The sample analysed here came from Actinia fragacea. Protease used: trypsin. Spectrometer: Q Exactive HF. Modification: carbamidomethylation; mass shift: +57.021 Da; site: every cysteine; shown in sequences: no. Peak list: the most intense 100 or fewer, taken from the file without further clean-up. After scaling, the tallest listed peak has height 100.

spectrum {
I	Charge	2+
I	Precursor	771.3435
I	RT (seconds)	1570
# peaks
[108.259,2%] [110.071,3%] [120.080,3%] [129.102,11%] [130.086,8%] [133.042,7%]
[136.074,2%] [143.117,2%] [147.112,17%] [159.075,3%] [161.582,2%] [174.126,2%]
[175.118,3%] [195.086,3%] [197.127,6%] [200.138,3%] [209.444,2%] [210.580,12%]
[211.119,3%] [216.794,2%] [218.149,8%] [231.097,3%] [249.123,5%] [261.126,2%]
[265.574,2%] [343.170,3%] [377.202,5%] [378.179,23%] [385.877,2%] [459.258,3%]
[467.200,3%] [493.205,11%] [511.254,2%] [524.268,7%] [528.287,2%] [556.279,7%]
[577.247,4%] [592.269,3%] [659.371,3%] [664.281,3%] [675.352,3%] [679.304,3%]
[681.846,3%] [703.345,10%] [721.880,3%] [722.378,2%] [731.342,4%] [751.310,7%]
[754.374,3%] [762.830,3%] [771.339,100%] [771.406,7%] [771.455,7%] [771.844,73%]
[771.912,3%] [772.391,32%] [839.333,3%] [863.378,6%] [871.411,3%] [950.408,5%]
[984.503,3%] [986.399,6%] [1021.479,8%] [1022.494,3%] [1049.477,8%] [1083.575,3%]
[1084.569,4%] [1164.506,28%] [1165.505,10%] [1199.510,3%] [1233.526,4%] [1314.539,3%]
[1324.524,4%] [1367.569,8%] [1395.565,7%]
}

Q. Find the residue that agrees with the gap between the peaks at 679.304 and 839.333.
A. The distance between the peaks is 160.029, which fits the residue mass of cysteine (C) with carbamidomethylation, 160.031.

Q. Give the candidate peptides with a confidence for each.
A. ARDNVFCSVDCAK
Est. probability: 0.99

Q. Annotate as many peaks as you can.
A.
* 120.080 = immonium F
* 129.102 = y1-H2O
* 130.086 = y1-NH3
* 133.042 = immonium C(cam)
* 147.112 = y1
* 200.138 = y2-H2O
* 211.119 = b2-NH3
* 218.149 = y2
* 343.170 = b3
* 378.179 = y3
* 467.200 = b8-NH3++
* 493.205 = y4
* 528.287 = a5
* 556.279 = b5
* 592.269 = y5
* 675.352 = a6
* 679.304 = y6
* 703.345 = b6
* 762.830 = precursor-NH3++
* 771.339 = precursor++
* 771.844 = precursor++ isotope
* 839.333 = y7
* 863.378 = b7
* 950.408 = b8
* 986.399 = y8
* 1021.479 = a9
* 1049.477 = b9
* 1164.506 = b10
* 1165.505 = b10 isotope
* 1199.510 = y10
* 1314.539 = y11
* 1324.524 = b11
* 1367.569 = a12
* 1395.565 = b12

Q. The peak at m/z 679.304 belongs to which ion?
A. m/z 679.304 corresponds to y6, i.e. the last 6 residues (SVDCAK), charge 1+.

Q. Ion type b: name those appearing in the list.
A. b3, b5, b6, b7, b8, b9, b10, b11 and b12.